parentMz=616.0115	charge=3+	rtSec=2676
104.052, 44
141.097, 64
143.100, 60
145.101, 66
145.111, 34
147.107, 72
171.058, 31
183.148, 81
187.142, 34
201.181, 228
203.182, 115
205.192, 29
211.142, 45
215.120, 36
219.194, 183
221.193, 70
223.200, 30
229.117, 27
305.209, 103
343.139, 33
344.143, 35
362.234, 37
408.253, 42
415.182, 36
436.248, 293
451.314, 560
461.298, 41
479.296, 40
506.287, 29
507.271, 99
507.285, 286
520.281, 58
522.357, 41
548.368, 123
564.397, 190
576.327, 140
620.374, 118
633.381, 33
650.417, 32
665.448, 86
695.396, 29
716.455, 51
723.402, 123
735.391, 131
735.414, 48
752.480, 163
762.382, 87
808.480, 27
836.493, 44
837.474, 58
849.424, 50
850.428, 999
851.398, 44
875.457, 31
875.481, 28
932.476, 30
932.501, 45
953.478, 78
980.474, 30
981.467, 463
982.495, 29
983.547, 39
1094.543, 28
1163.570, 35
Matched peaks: 451.31 y1+, 564.40 y2+, 665.45 y3+, 752.48 y4+, 436.25 b1+, 507.29 b2+, 620.37 b3+, 735.39 b4+, 850.43 b5+, 981.47 b6+, 1094.54 b7+, 1163.57 b8-H2O+, 408.25 a1+, 479.30 a2+, 229.12 internal LD, 344.14 internal LDD, 104.05 M immonium, 305.21 cleaved tag
Possible peptides:
1. [+304.2054]-MALDDMISTLK[+304.2054], probability 99%
Modifications: an iTRAQ 8-plex tag on the N-terminus and an iTRAQ 8-plex tag on K11
Elemental formula: C66[13C]14H140N18[15N]2O24S2
Error: -4.0 ppm
Explained intensity: 57%
Bond coverage: 10 of 10
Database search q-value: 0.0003
Taxon: Mus musculus
Precursor neutral mass: 1845.013 Da

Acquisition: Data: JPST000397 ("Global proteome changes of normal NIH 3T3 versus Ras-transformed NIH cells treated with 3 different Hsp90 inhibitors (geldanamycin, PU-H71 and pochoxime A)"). Material from Mus musculus was analysed. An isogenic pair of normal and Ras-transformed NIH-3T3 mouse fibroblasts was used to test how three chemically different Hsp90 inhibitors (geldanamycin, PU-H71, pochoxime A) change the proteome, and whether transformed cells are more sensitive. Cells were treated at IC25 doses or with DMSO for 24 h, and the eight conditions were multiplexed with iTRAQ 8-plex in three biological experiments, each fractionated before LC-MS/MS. Sample conditions: material: cultured fibroblast cells; time: 24 h treatment; medium: DMEM with 10% fetal bovine serum; mixed in run: normal NIH-3T3 and Ras-transformed NIH-3T3 cells treated with vehicle (DMSO), geldanamycin, PU-H71 or pochoxime A. The proteins had been digested by trypsin. MS instrument: TripleTOF 5600.